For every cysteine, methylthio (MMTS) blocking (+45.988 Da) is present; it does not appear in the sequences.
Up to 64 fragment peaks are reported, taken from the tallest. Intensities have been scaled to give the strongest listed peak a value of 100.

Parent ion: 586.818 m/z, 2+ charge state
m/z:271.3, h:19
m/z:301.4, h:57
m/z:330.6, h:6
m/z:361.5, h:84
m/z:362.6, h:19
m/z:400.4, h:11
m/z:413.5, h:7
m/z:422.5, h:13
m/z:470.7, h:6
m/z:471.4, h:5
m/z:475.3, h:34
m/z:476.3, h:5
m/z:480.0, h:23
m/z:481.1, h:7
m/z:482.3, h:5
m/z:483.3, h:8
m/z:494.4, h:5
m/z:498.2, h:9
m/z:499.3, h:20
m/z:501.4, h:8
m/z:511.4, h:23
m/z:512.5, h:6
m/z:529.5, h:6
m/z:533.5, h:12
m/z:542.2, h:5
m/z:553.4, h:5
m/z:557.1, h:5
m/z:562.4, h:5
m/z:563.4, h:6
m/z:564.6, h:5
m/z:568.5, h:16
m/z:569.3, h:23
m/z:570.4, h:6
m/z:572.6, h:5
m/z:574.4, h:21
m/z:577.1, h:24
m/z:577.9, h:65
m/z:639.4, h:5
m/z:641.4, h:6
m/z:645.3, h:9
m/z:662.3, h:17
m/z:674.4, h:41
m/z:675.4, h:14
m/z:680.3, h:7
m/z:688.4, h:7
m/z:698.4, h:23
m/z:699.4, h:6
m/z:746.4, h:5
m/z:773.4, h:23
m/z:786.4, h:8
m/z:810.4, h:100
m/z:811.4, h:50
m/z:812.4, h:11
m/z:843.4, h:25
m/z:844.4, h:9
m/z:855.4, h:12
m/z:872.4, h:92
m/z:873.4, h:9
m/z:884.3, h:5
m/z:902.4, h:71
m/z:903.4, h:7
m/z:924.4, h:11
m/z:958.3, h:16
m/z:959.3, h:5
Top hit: NGVEVYPIPGK - confident
Mods: none; Formula: C54H85N13O16; Theoretical neutral mass: 1171.6237 Da; Protein: Ig-like domain-containing protein (BEMITA_LOCUS3583, A0A9P0EYA0); Organism: Bemisia tabaci
Fragment assignments:
b3	271.3
y3	301.4
b4	400.4
y5-NH3	494.4
b5	499.3
y9^2+	501.4
y5	511.4
y5 iso1	512.5
precursor-H2O^2+	577.9
b6-NH3	645.3
b6	662.3
y6	674.4
y6 iso1	675.4
y7	773.4
b8-NH3	855.4
b8	872.4
b8 iso1	873.4
y8	902.4
y8 iso1	903.4

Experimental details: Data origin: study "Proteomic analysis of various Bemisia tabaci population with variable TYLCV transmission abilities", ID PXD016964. The sample analysed here came from Bemisia tabaci. Cleavage enzyme: trypsin. Instrument used: LTQ Orbitrap Velos. Fragments were measured at unit resolution, so match them within 0.5 m/z.